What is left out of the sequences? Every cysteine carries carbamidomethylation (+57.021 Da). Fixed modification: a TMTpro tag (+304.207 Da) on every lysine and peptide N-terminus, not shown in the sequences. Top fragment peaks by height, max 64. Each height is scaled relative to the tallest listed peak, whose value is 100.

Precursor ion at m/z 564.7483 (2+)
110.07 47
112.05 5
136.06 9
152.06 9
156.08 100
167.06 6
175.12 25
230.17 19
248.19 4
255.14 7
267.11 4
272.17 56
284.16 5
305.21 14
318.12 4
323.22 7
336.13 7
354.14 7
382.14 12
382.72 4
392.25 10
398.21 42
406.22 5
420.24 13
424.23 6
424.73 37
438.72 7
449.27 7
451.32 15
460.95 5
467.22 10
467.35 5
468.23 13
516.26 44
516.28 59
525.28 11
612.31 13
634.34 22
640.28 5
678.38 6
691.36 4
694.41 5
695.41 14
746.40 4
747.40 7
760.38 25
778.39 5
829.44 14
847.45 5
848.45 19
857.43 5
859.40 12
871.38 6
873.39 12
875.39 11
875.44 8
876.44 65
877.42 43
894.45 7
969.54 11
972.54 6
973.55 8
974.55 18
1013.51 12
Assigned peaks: {"156.08": "y1 +H", "392.25": "b1 +S", "449.27": "b2 +G", "267.11": "y2-H2O", "354.14": "y3-H3PO4", "467.22": "y4-H3PO4", "746.40": "b5-H3PO4", "875.44": "b6-H3PO4", "110.07": "Imm-H", "305.21": "cleaved tag"}
Peptide candidates: {"SGDIS(ph)EH": 0.99}
Error: -0.0 ppm | Intensity explained: 21% | Bond coverage: 3 of 6 | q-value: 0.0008 | Protein's organism: Mus musculus | Neutral mass: 1127.482 Da | Order not fixed by the main ion series: D3-E6

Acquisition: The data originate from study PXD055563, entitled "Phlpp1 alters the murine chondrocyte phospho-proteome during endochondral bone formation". The sample was prepared from Mus musculus. Recorded for this sample: material: chondrocytes; extract: phosphopeptide enriched (Fe-NTA); fraction: 12. Protein cleavage by trypsin. Spectra from Orbitrap Fusion Lumos.